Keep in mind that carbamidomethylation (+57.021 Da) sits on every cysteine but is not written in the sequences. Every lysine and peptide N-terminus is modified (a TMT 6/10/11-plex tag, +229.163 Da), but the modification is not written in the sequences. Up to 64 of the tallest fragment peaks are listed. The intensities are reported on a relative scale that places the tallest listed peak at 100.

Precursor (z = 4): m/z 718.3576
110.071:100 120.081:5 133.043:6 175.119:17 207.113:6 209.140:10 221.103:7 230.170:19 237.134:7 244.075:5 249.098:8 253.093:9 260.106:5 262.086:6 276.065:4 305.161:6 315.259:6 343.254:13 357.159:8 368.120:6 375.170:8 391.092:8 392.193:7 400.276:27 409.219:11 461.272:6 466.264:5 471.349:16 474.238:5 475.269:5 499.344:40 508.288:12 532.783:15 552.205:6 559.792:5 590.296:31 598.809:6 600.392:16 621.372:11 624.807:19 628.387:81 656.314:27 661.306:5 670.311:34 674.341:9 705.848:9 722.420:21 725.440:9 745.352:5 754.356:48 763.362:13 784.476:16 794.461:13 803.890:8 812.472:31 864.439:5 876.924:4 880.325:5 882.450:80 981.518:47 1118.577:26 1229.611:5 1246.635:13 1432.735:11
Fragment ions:
| m/z | ion |
|---|---|
| 175.119 | y1 +R |
| 409.219 | y3 +SF |
| 508.288 | y4 +V |
| 621.372 | y5 +I |
| 722.420 | y6 +T |
| 882.450 | y7 +C |
| 981.518 | y8 +V |
| 1118.577 | y9 +H |
| 559.792 | y9^2 |
| 1246.635 | y10 +Q |
| 1432.735 | y12 +SV |
| 343.254 | b1 +L |
| 400.276 | b2 +G |
| 499.344 | b3 +V |
| 628.387 | b4 +E |
| 725.440 | b5 +P |
| 812.472 | b6 +S |
| 475.269 | b7^2 +H |
| 532.783 | b8^2 +D |
| 590.296 | b9^2 +D |
| 670.311 | b10^2 +C |
| 763.362 | b12^2 +VS |
| 876.924 | b14^2 +VQ |
| 305.161 | y2-NH3 |
| 392.193 | y3-NH3 |
| 864.439 | y7-H2O |
| 1229.611 | y10-NH3 |
| 794.461 | b6-H2O |
| 466.264 | b7-H2O^2 |
| 661.306 | b10-H2O^2 |
| 754.356 | b12-H2O^2 |
| 803.890 | b13-H2O^2 |
| 315.259 | a1 |
| 471.349 | a3 |
| 600.392 | a4 |
| 784.476 | a6 |
| 209.140 | int(HV-CO) |
| 237.134 | int(HV) |
| 244.075 | int(CT-H2O) |
| 253.093 | int(HD) |
| 260.106 | int(CV) |
| 262.086 | int(CT) |
| 276.065 | int(DC) |
| 357.159 | int(CTI-H2O) |
| 368.120 | int(HDD) |
| 375.170 | int(CTI) |
| 391.092 | int(DDC) |
| 474.238 | int(VCTI) |
| 552.205 | int(PSHDD) |
| 110.071 | imm H |
| 120.081 | imm F |
| 133.043 | imm C(cam) |
| 230.170 | cleaved tag |
ID: LGVEPSHDDCVSVQHVCTIVSFR - 0.99
Modified residues: only the fixed ones; Formula: C120[13C]4H197N34[15N]O39S2; Explained intensity: 90%; Cleavages seen: 21 of 22; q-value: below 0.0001; Protein match: Hexokinase-1 (Hk1, P17710); Protein positions: 415-437; Protein's organism: Mus musculus; Neutral mass: 2869.401 Da; Stretches of unproven order: S21-F22

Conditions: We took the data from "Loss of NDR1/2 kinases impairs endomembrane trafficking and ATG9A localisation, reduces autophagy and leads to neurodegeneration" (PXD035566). Sample from Mus musculus. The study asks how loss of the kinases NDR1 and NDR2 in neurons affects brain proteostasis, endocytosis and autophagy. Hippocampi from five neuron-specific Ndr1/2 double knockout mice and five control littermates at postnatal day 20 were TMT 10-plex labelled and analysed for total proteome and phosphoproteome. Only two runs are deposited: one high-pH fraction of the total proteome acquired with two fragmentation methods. Recorded for this sample: strain: C57BL/6J background; material: hippocampus; time: postnatal day 20; extract: total proteome (phospho-enrichment flow-through), high-pH reversed-phase fraction; tmt mix: 5 control and 5 Ndr1/2 double knockout hippocampi; fraction: high-pH fraction 4. For digestion, trypsin was used. Instrument used: Orbitrap Eclipse. Fragmentation used: HCD.